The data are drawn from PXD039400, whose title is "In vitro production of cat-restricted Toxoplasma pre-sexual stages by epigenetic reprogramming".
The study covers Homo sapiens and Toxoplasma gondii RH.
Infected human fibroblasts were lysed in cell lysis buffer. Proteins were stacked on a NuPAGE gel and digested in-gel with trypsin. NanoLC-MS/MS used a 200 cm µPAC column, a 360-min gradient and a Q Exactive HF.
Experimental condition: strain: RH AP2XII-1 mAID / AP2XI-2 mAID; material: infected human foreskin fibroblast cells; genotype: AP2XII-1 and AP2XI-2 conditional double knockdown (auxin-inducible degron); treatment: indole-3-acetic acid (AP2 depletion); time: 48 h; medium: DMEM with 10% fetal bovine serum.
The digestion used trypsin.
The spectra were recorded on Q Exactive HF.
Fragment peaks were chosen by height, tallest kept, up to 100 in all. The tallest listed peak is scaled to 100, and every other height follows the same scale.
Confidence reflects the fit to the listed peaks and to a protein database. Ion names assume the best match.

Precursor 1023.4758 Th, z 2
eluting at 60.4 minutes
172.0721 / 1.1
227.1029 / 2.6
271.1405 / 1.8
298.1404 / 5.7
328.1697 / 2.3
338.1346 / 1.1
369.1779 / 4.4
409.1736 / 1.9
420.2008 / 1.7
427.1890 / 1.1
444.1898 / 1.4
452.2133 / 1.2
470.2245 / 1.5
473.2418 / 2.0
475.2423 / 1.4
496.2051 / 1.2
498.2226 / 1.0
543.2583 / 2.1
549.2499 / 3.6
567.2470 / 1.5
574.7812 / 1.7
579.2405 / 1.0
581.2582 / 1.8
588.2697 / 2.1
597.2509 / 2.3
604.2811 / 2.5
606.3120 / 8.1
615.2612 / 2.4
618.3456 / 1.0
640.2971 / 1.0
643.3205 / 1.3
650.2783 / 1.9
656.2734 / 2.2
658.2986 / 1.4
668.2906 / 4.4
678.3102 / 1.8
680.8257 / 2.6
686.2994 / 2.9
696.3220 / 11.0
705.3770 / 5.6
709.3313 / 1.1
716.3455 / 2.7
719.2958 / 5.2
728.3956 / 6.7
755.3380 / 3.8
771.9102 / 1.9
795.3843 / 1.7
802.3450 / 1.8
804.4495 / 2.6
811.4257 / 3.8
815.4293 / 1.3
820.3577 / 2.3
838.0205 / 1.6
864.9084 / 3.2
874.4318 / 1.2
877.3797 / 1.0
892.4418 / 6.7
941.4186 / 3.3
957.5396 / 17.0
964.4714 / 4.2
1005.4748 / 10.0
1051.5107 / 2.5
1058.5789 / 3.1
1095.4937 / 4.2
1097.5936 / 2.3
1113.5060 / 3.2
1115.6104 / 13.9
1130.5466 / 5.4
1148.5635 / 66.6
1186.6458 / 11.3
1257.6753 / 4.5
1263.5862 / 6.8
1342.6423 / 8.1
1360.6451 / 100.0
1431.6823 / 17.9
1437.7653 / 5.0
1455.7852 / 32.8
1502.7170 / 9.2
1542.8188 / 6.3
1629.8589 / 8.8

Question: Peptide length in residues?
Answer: Residue count: 20.

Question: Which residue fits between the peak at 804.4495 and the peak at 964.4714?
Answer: The gap is 160.0219, which matches cysteine (C) with carbamidomethylation, residue mass 160.0306.

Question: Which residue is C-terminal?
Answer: That is lysine (K).

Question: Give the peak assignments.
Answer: 227.1029 -> EP internal; 298.1404 -> PEA internal; 369.1779 -> PEAA internal; 444.1898 -> PSC[+57.0215]V internal; 543.2583 -> PSC[+57.0215]VV internal; 574.7812 -> y11++; 581.2582 -> PEAAPD internal; 597.2509 -> b6-H2O+; 606.3120 -> y6+; 615.2612 -> b6+; 656.2734 -> PDPSC[+57.0215]V internal; 668.2906 -> b7-H2O+; 680.8257 -> y13++; 686.2994 -> b7+; 705.3770 -> y7+; 716.3455 -> y14++; 804.4495 -> y8+; 864.9084 -> y17++; 964.4714 -> y9+; 1051.5107 -> y10+; 1130.5466 -> y11-H2O+; 1148.5635 -> y11+; 1263.5862 -> y12+; 1342.6423 -> y13-H2O+; 1360.6451 -> y13+; 1431.6823 -> y14+; 1502.7170 -> y15+

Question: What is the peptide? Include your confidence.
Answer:
1. TSEPEAAPDPSC[+57.0215]VVGETATK	almost certain, 99%

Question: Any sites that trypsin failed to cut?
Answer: Zero missed sites.